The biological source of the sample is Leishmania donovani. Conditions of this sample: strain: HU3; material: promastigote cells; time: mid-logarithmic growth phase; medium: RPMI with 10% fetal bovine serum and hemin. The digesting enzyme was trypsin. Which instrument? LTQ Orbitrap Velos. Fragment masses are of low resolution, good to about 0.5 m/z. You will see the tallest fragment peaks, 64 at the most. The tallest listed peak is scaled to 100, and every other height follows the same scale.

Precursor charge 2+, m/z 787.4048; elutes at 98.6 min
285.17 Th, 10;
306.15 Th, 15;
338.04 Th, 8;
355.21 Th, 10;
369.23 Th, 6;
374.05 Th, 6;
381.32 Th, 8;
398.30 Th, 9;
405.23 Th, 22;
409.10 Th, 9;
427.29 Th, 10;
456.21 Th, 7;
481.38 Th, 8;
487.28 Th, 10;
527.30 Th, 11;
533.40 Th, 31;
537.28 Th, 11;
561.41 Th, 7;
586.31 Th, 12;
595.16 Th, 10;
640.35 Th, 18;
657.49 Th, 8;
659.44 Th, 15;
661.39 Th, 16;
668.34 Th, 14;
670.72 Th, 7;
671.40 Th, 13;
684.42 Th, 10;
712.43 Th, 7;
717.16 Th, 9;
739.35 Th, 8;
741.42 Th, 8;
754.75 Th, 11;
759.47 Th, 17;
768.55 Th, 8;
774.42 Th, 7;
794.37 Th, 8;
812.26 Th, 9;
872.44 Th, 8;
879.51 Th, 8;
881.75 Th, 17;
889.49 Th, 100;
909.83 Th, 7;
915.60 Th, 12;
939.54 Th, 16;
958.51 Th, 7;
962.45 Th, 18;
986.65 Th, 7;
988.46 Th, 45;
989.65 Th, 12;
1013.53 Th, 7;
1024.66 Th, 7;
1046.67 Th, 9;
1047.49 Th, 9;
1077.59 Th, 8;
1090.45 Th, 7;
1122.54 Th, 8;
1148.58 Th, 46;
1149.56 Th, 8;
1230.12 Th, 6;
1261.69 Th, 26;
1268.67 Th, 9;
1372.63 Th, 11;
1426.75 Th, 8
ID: VGGVLC[+57.0215]VNNQGAVMR
Estimated confidence: 0.99
Chemical formula: C64H112N22O20S2 | Theoretical neutral mass: 1572.7865 Da | Cleavages seen: 8 of 14 | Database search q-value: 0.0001 | Measured neutral mass: 1572.795 Da | Order taken from the database: V1-V4, G11-A12, M14-R15
Peak assignments:
mz,ion
306.15,y2+
405.23,y3+
533.40,y5+
661.39,y6+
889.49,y8+
988.46,y9+
1148.58,y10+
1261.69,y11+
586.31,b6+
1268.67,b13+
872.44,y8-NH3+
1024.66,b10-NH3+
285.17,a4+
398.30,a5+
657.49,a7+
1013.53,a10+
989.65,y9+ M+1
1149.56,y10+ M+1